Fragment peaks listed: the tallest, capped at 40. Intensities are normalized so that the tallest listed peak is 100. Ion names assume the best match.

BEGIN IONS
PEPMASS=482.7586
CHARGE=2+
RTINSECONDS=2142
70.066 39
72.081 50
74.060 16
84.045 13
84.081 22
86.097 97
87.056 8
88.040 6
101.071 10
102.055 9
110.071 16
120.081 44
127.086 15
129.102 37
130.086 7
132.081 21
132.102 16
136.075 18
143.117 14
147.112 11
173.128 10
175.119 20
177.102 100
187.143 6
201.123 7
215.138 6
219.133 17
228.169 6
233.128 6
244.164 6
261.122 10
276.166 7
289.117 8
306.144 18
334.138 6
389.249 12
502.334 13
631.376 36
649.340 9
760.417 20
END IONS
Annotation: imm(T) (74.06); imm(E-H2O) (84.05); imm(L/I) (86.10); imm(E) (102.06); imm(F) (120.08); y1 (175.12); a1 (177.10); internal LT-CO (187.14); internal LT (215.14); y2 (276.17); a2 (306.14); b2 (334.14); y3 (389.25); y4 (502.33); y5 (631.38); y6 (760.42)
Match: (+57.02)-FEEILTR
Assignment confidence: 75%
Competing matches: other [25%]
Neutral mass: 963.503 Da

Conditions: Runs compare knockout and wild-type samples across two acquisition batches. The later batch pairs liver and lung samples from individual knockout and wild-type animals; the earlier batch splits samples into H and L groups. Conditions of this sample: material: liver. The proteins were cleaved with trypsin. Which fragmentation method? HCD.